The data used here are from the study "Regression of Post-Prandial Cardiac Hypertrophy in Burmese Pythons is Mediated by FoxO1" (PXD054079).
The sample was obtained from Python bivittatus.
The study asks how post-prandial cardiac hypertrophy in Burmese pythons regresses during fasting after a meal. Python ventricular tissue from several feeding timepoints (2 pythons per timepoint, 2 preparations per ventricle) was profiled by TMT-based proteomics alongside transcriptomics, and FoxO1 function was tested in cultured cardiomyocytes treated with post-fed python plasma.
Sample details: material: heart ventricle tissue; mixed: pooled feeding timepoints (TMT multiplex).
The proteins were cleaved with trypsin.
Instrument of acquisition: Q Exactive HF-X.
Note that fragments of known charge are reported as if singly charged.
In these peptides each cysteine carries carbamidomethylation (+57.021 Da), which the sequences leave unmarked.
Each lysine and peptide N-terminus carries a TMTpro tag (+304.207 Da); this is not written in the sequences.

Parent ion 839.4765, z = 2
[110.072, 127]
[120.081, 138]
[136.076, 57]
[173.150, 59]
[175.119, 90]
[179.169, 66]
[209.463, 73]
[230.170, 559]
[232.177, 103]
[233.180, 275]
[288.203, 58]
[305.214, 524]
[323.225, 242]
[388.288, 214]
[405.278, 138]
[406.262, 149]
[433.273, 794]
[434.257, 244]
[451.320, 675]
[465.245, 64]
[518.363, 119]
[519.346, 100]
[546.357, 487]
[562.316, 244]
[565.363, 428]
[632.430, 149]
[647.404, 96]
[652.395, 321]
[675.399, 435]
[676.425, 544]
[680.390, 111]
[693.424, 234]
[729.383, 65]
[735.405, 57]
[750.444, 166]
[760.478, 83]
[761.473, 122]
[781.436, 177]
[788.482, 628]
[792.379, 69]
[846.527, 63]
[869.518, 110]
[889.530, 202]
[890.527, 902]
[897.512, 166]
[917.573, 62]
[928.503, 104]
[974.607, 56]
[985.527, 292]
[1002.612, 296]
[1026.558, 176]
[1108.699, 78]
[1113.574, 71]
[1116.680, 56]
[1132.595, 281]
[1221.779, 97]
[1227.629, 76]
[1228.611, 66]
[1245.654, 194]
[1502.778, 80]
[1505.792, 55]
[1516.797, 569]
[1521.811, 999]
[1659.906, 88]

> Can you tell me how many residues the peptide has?
9 amino acid residues.

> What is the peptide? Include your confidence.
QIFGFESNK
ID confidence: 99%

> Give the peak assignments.
120.081 [Imm-F], 305.214 [cleaved tag], 405.278 [a1], 433.273 [b1], 451.320 [y1], 518.363 [a2], 546.357 [b2], 565.363 [y2], 652.395 [y3], 693.424 [b3], 750.444 [b4], 781.436 [y4], 869.518 [a5], 897.512 [b5], 928.503 [y5], 985.527 [y6], 1026.558 [b6], 1132.595 [y7], 1227.629 [b8]